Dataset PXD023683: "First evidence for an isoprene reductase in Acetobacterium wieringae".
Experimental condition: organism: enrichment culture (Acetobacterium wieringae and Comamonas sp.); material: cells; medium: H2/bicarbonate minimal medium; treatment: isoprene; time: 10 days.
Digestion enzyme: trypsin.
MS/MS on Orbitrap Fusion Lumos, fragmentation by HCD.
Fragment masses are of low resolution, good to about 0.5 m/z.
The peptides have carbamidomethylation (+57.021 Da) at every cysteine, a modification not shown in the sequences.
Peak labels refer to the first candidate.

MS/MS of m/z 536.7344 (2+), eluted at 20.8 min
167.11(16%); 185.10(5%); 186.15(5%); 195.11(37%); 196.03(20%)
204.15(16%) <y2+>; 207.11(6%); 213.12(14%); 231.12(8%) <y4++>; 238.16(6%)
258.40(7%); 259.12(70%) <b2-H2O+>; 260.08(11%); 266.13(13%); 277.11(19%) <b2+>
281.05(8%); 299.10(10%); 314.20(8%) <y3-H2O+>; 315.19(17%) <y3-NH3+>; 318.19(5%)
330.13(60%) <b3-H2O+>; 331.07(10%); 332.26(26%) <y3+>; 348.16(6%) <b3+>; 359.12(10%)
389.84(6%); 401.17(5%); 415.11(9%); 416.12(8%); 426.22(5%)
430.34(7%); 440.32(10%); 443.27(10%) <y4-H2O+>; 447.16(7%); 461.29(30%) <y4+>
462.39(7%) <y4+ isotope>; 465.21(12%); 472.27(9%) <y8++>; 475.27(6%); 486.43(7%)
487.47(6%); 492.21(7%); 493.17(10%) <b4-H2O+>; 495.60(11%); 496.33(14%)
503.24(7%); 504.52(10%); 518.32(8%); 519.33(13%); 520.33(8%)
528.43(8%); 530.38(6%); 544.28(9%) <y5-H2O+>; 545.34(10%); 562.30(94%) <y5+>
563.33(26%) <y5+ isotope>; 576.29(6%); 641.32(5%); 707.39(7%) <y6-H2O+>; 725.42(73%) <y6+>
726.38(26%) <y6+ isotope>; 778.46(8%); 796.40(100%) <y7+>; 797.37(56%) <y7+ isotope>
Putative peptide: EM[Oxidation]AYTEQGK (confidence 0.99)
Formula: C44H69N11O18S
Theoretical neutral mass: 1071.4543 Da
Precursor error: -0.0 ppm
Bond coverage: 7 of 8
Neutral mass: 1071.454 Da